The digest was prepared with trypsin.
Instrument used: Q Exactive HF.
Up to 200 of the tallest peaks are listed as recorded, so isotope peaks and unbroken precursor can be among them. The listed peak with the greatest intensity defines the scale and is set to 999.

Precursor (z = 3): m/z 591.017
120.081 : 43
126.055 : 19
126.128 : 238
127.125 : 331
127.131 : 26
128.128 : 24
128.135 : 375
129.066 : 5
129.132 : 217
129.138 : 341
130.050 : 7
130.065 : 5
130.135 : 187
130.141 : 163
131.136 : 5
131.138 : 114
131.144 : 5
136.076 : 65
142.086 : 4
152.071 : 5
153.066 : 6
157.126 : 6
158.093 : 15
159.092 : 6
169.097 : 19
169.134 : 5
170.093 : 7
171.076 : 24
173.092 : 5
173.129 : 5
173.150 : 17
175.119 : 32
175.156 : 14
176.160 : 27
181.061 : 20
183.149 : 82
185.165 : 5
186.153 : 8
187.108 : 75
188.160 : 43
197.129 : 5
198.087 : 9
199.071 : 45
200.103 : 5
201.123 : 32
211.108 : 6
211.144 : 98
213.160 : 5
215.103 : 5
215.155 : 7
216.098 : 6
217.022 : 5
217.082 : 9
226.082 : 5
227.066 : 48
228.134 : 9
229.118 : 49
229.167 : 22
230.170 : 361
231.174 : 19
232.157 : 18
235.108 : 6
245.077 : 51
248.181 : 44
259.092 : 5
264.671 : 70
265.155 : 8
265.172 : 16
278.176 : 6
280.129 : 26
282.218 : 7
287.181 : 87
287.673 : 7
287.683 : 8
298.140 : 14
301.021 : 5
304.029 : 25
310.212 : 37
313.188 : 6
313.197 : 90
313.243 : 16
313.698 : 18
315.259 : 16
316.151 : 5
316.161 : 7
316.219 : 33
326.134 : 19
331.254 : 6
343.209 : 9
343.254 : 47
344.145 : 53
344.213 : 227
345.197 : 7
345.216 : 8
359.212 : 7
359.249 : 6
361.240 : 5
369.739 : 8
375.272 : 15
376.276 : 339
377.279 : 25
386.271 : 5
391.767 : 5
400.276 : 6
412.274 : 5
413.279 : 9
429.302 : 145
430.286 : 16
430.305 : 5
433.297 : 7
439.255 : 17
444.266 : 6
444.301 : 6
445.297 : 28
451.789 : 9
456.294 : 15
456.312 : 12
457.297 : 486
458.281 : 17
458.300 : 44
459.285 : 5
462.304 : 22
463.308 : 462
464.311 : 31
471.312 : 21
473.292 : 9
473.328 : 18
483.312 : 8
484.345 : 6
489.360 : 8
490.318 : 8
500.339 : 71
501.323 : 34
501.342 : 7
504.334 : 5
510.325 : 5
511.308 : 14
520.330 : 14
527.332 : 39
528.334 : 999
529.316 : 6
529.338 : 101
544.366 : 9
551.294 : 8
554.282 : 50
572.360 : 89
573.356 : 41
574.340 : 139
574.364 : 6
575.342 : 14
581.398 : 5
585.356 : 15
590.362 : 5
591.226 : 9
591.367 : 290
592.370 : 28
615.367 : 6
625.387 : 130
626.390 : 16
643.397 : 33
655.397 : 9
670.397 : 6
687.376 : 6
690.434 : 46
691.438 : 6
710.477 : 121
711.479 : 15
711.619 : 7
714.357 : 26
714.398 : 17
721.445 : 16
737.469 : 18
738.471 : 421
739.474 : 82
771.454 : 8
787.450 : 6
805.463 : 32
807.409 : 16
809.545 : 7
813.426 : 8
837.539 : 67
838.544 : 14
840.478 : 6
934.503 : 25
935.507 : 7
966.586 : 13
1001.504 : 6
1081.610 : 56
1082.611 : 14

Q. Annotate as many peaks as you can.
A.
- 376.276: y1 +K[+229.1629]
- 463.308: y2 +S
- 232.157: y2^2
- 690.434: y4 +VQ
- 805.463: y5 +D
- 934.503: y6 +E
- 344.213: b1 +[+229.1629]-N
- 457.297: b2 +L
- 528.334: b3 +A
- 625.387: b4 +P
- 738.471: b5 +L
- 837.539: b6 +V
- 966.586: b7 +E
- 1081.610: b8 +D
- 359.249: y1-NH3
- 445.297: y2-H2O
- 573.356: y3-H2O
- 574.340: y3-NH3
- 287.181: y3-H2O^2
- 287.673: y3-NH3^2
- 787.450: y5-H2O
- 510.325: b3-H2O
- 511.308: b3-NH3
- 721.445: b5-NH3
- 316.219: a1
- 429.302: a2
- 500.339: a3
- 710.477: a5
- 809.545: a6
- 169.097: internal AP
- 183.149: internal PL-CO
- 185.165: internal LV-CO
- 187.108: internal DV-CO
- 198.087: internal QS-H2O
- 201.123: internal VE-CO
- 211.108: internal VE-H2O
- 211.144: internal PL
- 213.160: internal LV
- 215.103: internal DV
- 216.098: internal QS
- 217.082: internal ED-CO
- 227.066: internal ED-H2O
- 228.134: internal VQ
- 229.118: internal VE
- 245.077: internal ED
- 310.212: internal PLV
- 326.134: internal VED-H2O
- 344.145: internal VED
- 439.255: internal PLVE
- 554.282: internal PLVED
- 230.170: cleaved tag
- 126.128: reporter
- 127.125: reporter
- 127.131: reporter
- 128.128: reporter
- 128.135: reporter
- 129.132: reporter
- 129.138: reporter
- 130.135: reporter
- 130.141: reporter
- 131.136: reporter
- 131.138: reporter
- 131.144: reporter
- 231.174: cleaved tag M+1
- 287.683: y3-H2O^2 M+1
- 345.216: b1 M+1
- 377.279: y1 M+1
- 430.305: a2 M+1
- 458.300: b2 M+1
- 464.311: y2 M+1
- 501.342: a3 M+1
- 529.338: b3 M+1
- 574.364: y3-H2O M+1
- 575.342: y3-NH3 M+1
- 626.390: b4 M+1
- 691.438: y4 M+1
- 711.479: a5 M+1
- 739.474: b5 M+1
- 838.544: b6 M+1
- 935.507: y6 M+1
- 1082.611: b8 M+1

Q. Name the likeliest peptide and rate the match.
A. [+229.1629]-NLAPLVEDVQSK[+229.1629] (high, 99%)